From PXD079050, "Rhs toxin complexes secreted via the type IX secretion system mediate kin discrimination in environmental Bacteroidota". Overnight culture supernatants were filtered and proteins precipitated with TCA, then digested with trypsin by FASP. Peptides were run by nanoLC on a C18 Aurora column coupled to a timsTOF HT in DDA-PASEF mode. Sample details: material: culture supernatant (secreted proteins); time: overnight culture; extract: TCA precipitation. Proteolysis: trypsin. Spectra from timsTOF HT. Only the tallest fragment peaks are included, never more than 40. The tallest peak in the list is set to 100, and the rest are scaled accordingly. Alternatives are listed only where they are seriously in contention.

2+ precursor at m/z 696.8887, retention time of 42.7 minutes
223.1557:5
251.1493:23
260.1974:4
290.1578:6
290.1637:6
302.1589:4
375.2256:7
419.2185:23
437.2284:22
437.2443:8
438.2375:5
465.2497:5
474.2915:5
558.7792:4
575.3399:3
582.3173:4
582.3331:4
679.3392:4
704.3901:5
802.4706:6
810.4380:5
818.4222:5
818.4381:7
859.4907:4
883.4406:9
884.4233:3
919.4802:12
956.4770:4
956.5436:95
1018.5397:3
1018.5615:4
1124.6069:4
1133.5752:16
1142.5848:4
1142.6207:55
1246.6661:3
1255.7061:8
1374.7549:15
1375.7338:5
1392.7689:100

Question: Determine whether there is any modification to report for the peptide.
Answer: Modifications to report: none.

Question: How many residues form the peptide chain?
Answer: A total of 12 residues.

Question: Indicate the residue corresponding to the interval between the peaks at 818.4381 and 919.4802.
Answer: Taking the difference yields 101.0421, in agreement with threonine (T), residue mass 101.0477.

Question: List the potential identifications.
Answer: HLWPGLNTVDIK
Certainty: 99%

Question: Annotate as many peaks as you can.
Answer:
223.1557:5 a2
251.1493:23 b2
260.1974:4 y2
290.1578:6 n/a
290.1637:6 n/a
302.1589:4 n/a
375.2256:7 y3
419.2185:23 b3-H2O
437.2284:22 b3
437.2443:8 n/a
438.2375:5 n/a
465.2497:5 n/a
474.2915:5 y4
558.7792:4 b10-NH3^2
575.3399:3 y5
582.3173:4 n/a
582.3331:4 n/a
679.3392:4 n/a
704.3901:5 b6
802.4706:6 y7
810.4380:5 n/a
818.4222:5 n/a
818.4381:7 b7
859.4907:4 y8
883.4406:9 n/a
884.4233:3 n/a
919.4802:12 b8
956.4770:4 n/a
956.5436:95 y9
1018.5397:3 b9
1018.5615:4 n/a
1124.6069:4 y10-H2O
1133.5752:16 b10
1142.5848:4 n/a
1142.6207:55 y10
1246.6661:3 b11
1255.7061:8 y11
1374.7549:15 n/a
1375.7338:5 n/a
1392.7689:100 precursor

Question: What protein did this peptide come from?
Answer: Glycosyl hydrolase-like 10 domain-containing protein (D1632_12365, A0A3M7L875), residues 379 to 390 (other genes whose proteins hold it: 1).

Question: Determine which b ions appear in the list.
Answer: b2, b3, b6, b7, b8, b9, b10 and b11.

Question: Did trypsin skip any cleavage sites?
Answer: It has none.

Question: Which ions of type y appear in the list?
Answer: y2, y3, y4, y5, y7, y8, y9, y10 and y11.